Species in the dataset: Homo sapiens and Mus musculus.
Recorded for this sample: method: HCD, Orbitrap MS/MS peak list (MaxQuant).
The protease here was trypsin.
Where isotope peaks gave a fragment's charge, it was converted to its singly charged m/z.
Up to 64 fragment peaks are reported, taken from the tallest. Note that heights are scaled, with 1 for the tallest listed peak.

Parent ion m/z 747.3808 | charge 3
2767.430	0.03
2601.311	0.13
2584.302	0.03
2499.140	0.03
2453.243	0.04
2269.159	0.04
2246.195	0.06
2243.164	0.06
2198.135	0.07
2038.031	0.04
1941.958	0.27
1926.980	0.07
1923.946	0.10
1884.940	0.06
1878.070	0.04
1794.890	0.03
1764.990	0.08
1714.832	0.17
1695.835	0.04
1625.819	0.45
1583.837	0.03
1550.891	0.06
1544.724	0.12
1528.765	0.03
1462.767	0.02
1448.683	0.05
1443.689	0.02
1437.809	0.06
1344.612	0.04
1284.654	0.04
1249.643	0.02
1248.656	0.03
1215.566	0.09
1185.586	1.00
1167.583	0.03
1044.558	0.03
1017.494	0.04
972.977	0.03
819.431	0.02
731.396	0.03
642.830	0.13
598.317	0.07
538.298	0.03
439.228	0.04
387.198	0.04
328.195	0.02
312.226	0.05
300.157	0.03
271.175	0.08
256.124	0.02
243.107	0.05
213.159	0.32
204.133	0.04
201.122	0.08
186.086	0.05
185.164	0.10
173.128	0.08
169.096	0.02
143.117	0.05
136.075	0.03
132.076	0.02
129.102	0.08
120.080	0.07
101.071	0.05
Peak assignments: none
Candidate sequences: unidentified
Measured neutral mass: 2239.121 Da